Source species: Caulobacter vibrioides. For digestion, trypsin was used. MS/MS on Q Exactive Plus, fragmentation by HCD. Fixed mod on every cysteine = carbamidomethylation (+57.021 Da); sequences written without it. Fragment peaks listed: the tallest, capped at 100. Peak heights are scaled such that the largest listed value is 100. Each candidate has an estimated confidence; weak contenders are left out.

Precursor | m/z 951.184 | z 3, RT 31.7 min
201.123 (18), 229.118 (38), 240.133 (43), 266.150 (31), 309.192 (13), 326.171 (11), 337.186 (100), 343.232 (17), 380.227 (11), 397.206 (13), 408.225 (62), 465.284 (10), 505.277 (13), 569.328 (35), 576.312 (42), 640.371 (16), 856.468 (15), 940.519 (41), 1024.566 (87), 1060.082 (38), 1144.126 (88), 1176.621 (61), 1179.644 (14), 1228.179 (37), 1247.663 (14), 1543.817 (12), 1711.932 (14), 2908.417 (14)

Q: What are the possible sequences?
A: VEPAPAPAAPAPAPAPAKAPEPAAAAPEPVK - secure

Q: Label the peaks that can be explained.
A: PAPA internal = 337.186 | y25^2 = 1144.126 | y22^2 = 1024.566 | PAPAA internal = 408.225 | y12 = 1176.621 | APA internal = 240.133 | y20^2 = 940.519 | y23^2 = 1060.082 | b2 = 229.118 | y27^2 = 1228.179 | y5 = 569.328 | PAP internal = 266.150 | a2 = 201.123 | y3 = 343.232 | y6 = 640.371 | y18^2 = 856.468 | y18 = 1711.932 | y26^2 = 1179.644 | y13 = 1247.663 | b4 = 397.206 | PAPAPA internal = 505.277 | y16 = 1543.817 | b3 = 326.171 | PAPAK internal = 465.284

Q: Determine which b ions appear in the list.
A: b2, b3 and b4.